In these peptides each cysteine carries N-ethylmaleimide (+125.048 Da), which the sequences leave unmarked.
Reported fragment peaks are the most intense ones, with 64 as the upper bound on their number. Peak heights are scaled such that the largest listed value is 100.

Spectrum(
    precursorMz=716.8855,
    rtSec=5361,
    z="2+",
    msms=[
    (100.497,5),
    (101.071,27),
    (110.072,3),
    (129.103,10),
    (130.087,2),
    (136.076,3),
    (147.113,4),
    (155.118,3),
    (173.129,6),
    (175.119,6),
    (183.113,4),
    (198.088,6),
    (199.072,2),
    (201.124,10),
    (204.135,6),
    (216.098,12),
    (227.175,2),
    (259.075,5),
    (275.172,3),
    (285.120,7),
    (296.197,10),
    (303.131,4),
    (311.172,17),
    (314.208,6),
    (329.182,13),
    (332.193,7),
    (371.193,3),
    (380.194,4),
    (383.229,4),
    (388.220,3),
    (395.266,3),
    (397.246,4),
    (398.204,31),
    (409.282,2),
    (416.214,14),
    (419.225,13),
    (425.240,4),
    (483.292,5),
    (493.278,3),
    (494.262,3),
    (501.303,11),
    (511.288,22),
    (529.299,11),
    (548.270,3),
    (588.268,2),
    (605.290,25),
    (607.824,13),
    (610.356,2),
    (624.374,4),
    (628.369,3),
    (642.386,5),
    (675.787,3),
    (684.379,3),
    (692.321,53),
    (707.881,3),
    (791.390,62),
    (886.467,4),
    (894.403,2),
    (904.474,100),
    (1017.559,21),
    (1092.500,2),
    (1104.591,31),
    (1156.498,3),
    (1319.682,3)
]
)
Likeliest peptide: LSQSIIVSGESGAGK (99%)
Modifications: none
Molecular formula: C60H105N17O23
Calculated mass: 1431.7569 Da
Precursor error: -0.3 ppm
Cleavages seen: 14 of 14
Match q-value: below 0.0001
Source protein: Myosin heavy chain 95F (jar, Q01989)
Protein's organism: Drosophila melanogaster
Order not shown by the fragments: none
Explained peaks:
904.47	y10
791.39	y9
692.32	y8
1104.59	y12
398.20	b4-H2O
101.07	immonium Q
605.29	y7
511.29	b5-H2O
1017.56	y11
311.17	b3-H2O
416.21	b4
329.18	b3
419.23	y5
607.82	y13-H2O++
216.10	internal-SQ
529.30	b5
501.30	a5
296.20	internal-SII-H2O
129.10	y1-H2O
201.12	b2
285.12	internal-SQS-H2O
332.19	y4
173.13	a2
204.14	y2
314.21	internal-SII
198.09	internal-SQ-H2O
642.39	b6
624.37	b6-H2O
147.11	y1
303.13	internal-SQS
183.11	b2-H2O
886.47	y10-H2O
275.17	y3
548.27	y6
707.88	precursor-H2O++
388.22	a4
1319.68	y14
130.09	y1-NH3
588.27	y7-NH3
227.18	internal-II

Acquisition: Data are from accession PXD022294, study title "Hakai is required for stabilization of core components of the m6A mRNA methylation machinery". Material from Drosophila melanogaster was analysed. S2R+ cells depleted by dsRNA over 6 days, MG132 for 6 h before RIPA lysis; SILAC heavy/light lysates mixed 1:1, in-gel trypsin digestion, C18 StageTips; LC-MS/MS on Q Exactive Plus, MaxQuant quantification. Sample details: strain: S2R+; material: cells; genotype: control knockdown (lacZ dsRNA). Protease used: trypsin. How were the spectra acquired? On Q Exactive Plus, using HCD.